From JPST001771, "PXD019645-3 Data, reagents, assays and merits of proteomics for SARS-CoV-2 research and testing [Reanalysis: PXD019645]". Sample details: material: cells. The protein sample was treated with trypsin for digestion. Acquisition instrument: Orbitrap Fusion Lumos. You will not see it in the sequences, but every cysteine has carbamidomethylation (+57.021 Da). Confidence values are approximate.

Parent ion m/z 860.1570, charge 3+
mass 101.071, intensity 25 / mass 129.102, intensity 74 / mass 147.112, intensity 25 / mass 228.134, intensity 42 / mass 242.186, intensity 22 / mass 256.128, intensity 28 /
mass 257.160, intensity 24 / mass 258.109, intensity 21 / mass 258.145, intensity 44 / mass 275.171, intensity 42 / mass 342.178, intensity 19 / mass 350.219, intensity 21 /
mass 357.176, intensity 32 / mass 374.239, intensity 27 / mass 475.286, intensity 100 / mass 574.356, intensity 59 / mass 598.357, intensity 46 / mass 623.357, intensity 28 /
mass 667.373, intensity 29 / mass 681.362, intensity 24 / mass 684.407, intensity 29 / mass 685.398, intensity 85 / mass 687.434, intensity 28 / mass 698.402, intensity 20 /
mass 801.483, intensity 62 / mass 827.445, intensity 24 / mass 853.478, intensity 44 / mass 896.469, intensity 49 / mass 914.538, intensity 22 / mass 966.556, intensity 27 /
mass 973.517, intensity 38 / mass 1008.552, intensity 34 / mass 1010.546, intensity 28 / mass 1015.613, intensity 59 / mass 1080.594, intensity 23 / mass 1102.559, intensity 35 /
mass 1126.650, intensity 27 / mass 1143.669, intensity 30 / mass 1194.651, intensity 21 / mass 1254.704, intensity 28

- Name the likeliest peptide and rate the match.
  #1 LKQEVSPALNNLQQTLNIVTVQK 0.99

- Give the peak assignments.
  y1	147.11
y2	275.17
y3	374.24
y4	475.29
y5	574.36
y6	687.43
y7	801.48
y9	1015.61
y10	1143.67
b2	242.19
b5	598.36
b8	853.48
b9	966.56
b10	1080.59
b11	1194.65
y1-H2O	129.10
y2-H2O	257.16
y2-NH3	258.15
y10-NH3	1126.65
y11-NH3	1254.70
b6-H2O	667.37
LN internal	228.13
SPA internal	256.13
QE internal	258.11
LNN internal	342.18
QEV internal	357.18
imm. Q	101.07

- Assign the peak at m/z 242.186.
  mz=242.186; ion=b2; description=the first 2 residues (LK), charge 1+